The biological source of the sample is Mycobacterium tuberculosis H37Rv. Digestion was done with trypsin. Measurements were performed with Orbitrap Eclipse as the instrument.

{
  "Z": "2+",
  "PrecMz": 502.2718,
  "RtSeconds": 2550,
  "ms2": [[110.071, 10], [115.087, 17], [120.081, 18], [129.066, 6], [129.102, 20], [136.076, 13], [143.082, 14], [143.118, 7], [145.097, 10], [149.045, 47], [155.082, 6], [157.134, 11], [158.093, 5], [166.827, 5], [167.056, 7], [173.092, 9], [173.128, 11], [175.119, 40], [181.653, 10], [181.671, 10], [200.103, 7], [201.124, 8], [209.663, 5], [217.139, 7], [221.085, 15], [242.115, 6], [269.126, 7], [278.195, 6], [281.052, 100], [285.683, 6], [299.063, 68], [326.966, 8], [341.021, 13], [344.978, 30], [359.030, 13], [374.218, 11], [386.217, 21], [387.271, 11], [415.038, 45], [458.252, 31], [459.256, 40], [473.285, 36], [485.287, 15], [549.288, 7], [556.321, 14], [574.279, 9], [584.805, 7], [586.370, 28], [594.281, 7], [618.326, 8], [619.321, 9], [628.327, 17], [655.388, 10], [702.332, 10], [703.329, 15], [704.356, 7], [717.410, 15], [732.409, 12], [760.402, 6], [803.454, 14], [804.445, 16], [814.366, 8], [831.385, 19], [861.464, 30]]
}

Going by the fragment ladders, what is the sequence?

The neutral mass calculated from the precursor m/z 502.2718 and charge 2+ is 1002.529 Da.

y ions read from the C-terminal end; the starting point is water plus a proton (19.018):
y1 175.119: +156.101 = R
y3 374.218: +199.099 = perhaps A + Q (order unknown)
y4 473.285: +99.067 = V
y5 586.370: +113.085 = L/I
y6 717.410: +131.040 = M
y7 804.445: +87.035 = S
y8 861.464: +57.019 = G
Gap between the last y ion and the whole peptide (MH+): 142.07 = possibly A + A

The b-ion series, read from the N-terminus, with a start of 1.007 (one proton):
b2 143.082: +142.075 = possibly A + A
b3 200.103: +57.021 = G

Combined: <gap 142.075>GSMLV<gap 199.099>R. These steps give only the mass of each gap. Each L may be isoleucine.

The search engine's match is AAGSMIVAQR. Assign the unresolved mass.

142.075 = AA (calculated 142.074)
199.099 = AQ (calculated 199.096)
Calculated mass 1002.528 Da; observed 1002.529 Da.

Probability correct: 99%
Ions assigned:
mz,ion
175.119,y1 +R
374.218,y3 +AQ
473.285,y4 +V
586.370,y5 +I
717.410,y6 +M
804.445,y7 +S
861.464,y8 +G
143.082,b2 +AA
200.103,b3 +G
158.093,y1-NH3
269.126,b4-H2O
115.087,a2